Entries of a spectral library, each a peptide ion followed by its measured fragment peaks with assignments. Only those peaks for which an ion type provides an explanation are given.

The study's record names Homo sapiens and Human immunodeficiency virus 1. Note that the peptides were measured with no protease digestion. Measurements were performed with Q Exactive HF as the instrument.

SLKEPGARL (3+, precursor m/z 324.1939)
70.065 (int. 509) (immonium P)
84.081 (int. 208) (immonium K-NH3)
86.096 (int. 397) (immonium L/I)
132.102 (int. 39) (y1)
173.129 (int. 916) (a2)
201.123 (int. 83) (b2)
240.134 (int. 182) (internal-KE-H2O)
242.186 (int. 90) (internal-LK)
258.145 (int. 52) (internal-KE)
288.203 (int. 33) (y2)
329.218 (int. 40) (b3)
359.240 (int. 171) (y3)
371.229 (int. 57) (internal-LKE)
416.262 (int. 446) (y4)
430.266 (int. 46) (a4)
440.250 (int. 61) (b4-H2O)
458.261 (int. 189) (b4)
513.314 (int. 999) (y5)
624.346 (int. 196) (y6-H2O)
642.356 (int. 130) (y6)
753.423 (int. 31) (y7-NH3)
770.451 (int. 162) (y7)
865.525 (int. 81) (y8-H2O)
883.534 (int. 29) (y8)
Match confidence: high

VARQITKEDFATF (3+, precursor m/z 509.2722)
120.081 (int. 999) (immonium F)
166.086 (int. 340) (y1)
171.113 (int. 31) (b2)
249.123 (int. 40) (y2-H2O)
267.134 (int. 159) (y2)
327.214 (int. 32) (b3)
540.362 (int. 44) (a5)
568.357 (int. 108) (b5)
669.404 (int. 112) (b6)
797.497 (int. 37) (b7)
926.541 (int. 30) (b8)
1041.569 (int. 139) (b9)
1160.643 (int. 30) (a10)
1188.637 (int. 44) (b10)
1231.679 (int. 60) (a11)
1259.677 (int. 32) (b11)
1342.711 (int. 90) (b12-H2O)
Match confidence: high

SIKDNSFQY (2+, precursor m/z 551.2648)
84.045 (int. 73) (immonium Q-NH3)
84.081 (int. 81) (immonium K-NH3)
86.097 (int. 238) (immonium L/I)
87.055 (int. 116) (immonium N)
101.071 (int. 100) (immonium Q)
120.081 (int. 999) (immonium F)
136.076 (int. 132) (immonium Y)
173.129 (int. 190) (a2)
182.081 (int. 150) (y1)
201.123 (int. 45) (b2)
292.129 (int. 86) (y2-H2O)
293.113 (int. 83) (y2-NH3)
310.140 (int. 35) (y2)
627.309 (int. 25) (b6-H2O)
645.319 (int. 77) (b6)
764.393 (int. 23) (a7)
792.387 (int. 29) (b7)
901.403 (int. 22) (y7)
Match confidence: high

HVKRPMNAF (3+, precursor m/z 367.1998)
84.081 (int. 68) (immonium K-NH3)
110.071 (int. 355) (immonium H)
120.081 (int. 999) (immonium F)
166.086 (int. 334) (y1)
209.140 (int. 228) (a2)
237.124 (int. 37) (y2)
237.135 (int. 223) (b2)
458.750 (int. 26) (b8-H2O 2+)
749.423 (int. 41) (b6)
835.470 (int. 27) (a7)
863.464 (int. 333) (b7)
906.507 (int. 423) (a8)
917.475 (int. 53) (b8-NH3)
934.503 (int. 342) (b8)
Match confidence: high